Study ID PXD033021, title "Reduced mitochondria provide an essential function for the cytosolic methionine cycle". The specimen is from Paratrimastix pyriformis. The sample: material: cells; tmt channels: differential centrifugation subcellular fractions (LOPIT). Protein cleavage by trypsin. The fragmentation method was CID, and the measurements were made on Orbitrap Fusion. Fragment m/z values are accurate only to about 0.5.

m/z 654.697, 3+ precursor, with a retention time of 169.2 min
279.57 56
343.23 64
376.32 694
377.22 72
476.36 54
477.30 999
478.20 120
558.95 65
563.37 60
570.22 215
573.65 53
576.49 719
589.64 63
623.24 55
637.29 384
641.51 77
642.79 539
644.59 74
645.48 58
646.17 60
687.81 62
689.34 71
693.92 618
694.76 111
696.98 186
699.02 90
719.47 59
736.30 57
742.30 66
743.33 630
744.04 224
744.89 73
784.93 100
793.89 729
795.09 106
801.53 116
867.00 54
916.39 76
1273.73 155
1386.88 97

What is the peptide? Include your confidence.
DNINIEEAVQFLVTK[+229.1629]
Confidence in the match: 99%

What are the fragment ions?
477.30: y2
793.89: b14 2+
576.49: y3
376.32: y1
743.33: b13 2+
693.92: b12 2+
637.29: b11 2+
570.22: b5
696.98: y10 2+
1273.73: b11
478.20: y2 isotope
801.53: y12-H2O 2+
784.93: b14-H2O 2+
1386.88: b12
377.22: y1 isotope
689.34: y4
558.95: y8-H2O 2+
343.23: b3
687.81: y10-H2O 2+
867.00: y13 2+

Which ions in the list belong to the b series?
b3, b5, b11, b12, b13 and b14.